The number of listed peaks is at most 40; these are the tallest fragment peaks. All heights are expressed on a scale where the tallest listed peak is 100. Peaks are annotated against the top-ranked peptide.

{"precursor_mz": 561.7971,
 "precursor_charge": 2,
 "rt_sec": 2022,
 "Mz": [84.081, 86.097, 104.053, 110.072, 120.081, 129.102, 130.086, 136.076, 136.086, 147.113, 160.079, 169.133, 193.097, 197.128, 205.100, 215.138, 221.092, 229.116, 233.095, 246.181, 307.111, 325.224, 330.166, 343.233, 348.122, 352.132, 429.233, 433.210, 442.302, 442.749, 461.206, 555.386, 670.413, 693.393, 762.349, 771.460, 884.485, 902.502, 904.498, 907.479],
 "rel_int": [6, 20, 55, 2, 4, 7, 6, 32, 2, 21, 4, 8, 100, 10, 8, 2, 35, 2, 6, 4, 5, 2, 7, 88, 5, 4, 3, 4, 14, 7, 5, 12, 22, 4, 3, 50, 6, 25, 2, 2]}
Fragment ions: imm(K-NH3) 84.08; imm(L/I) 86.10; imm(M) 104.05; y1-H2O+ 129.10; y1-NH3+ 130.09; imm(Y) 136.08; y1+ 147.11; int(VP-CO) 169.13; a2+ 193.10; int(VP) 197.13; int(MT-CO) 205.10; b2+ 221.09; int(DI) 229.12; int(MT) 233.10; y2+ 246.18; y3-H2O+ 325.22; int(TDI) 330.17; y3+ 343.23; int(MTD) 348.12; b3+ 352.13; int(TDIV) 429.23; y4+ 442.30; y8-H2O++ 442.75; int(MTDI) 461.21; y5+ 555.39; y6+ 670.41; b7-H2O+ 762.35; y7+ 771.46; y8-H2O+ 884.49; y8+ 902.50
Likeliest peptide: GYMTDIVPVK 99%
Mods: none | Calculated mass: 1121.5791 Da | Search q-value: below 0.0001 | Organism: Nezara viridula | Residues whose order the peaks leave open: G1-Y2

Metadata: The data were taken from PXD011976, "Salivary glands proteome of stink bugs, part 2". In terms of species, the sample is from Nezara viridula. The sample: material: salivary glands; sex and stage: mature female; extract: soluble protein extract, trypsin digest. Protease used: trypsin. Instrument for these spectra: Q Exactive Plus.